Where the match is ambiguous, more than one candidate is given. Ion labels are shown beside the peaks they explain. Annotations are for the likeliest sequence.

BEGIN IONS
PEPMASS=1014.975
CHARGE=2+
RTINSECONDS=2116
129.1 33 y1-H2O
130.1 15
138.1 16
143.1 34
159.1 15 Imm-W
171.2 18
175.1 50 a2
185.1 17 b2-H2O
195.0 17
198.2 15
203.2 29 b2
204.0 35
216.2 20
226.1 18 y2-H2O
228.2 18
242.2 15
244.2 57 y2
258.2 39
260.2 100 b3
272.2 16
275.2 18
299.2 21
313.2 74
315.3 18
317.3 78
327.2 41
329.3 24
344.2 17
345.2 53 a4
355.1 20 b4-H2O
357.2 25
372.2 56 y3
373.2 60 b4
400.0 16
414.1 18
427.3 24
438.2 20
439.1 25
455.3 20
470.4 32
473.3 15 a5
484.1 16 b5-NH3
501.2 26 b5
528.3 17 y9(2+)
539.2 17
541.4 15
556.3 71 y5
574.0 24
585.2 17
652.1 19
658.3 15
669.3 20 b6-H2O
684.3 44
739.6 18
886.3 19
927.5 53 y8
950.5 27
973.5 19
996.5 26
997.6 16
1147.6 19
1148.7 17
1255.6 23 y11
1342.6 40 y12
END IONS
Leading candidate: SDGLQWSAEQPC[Carbamidomethyl]NPSKPK (confidence 99%)
Mods: carbamidomethylation on C12 | Formula: C86H133N25O30S | Intensity explained: 43% | Bond coverage: 11 of 17 | Protein's organism: Homo sapiens | Precursor neutral mass: 2027.935 Da | Order not fixed by the main ion series: S1-D2, A8-E9, P11-N13, P14-S15, P17-K18

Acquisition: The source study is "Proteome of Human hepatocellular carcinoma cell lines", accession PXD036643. The origin of the sample is Homo sapiens. The sample: run type: fraction series; strain: HCCLM3; material: cultured cells; health: hepatocellular carcinoma; medium: DMEM with 10% fetal bovine serum; extract: whole-cell lysate tryptic peptides, high-pH reversed-phase fractionated; fraction: 3. For digestion, trypsin was used. The peptide ions were fragmented by HCD; the mass spectrometer was Q Exactive HF. Fragment m/z values are accurate only to about 0.5.